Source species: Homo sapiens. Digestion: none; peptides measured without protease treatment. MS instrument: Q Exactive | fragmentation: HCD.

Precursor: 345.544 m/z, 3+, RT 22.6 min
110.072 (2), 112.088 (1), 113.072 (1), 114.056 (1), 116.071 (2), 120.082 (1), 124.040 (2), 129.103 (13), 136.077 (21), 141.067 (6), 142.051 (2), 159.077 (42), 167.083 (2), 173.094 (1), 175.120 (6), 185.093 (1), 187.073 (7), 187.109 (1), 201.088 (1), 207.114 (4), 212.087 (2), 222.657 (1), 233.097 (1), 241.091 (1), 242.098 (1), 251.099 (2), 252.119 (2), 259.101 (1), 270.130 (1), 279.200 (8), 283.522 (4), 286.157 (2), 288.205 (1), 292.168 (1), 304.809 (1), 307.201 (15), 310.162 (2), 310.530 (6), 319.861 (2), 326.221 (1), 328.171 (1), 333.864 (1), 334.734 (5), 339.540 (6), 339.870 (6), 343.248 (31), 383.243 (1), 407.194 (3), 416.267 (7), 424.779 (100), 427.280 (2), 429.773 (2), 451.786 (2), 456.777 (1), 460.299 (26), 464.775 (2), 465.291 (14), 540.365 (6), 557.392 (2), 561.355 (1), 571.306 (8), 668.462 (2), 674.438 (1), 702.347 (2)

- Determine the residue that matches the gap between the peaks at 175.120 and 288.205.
  Gap 113.085: leucine or isoleucine (L/I), residue mass 113.084.

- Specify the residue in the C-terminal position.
  Arginine, symbol R.

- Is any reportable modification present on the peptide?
  None.

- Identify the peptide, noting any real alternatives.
  - DAYKIRIR: 99%

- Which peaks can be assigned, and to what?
  112.088: R-NH3 immonium | 136.077: Y immonium | 159.077: a2 | 175.120: y1 | 187.073: b2 | 222.657: y3++ | 279.200: y4++ | 283.522: y6+++ | 288.205: y2 | 292.168: internal-YK | 307.201: y7+++ | 334.734: y5-NH3++ | 339.540: precursor-H2O+++ | 339.870: precursor-NH3+++ | 343.248: y5++ | 416.267: y6-NH3++ | 424.779: y6++ | 427.280: y3-NH3 | 451.786: y7-NH3++ | 460.299: y7++ | 540.365: y4-NH3 | 557.392: y4 | 561.355: internal-YKIR | 668.462: y5-NH3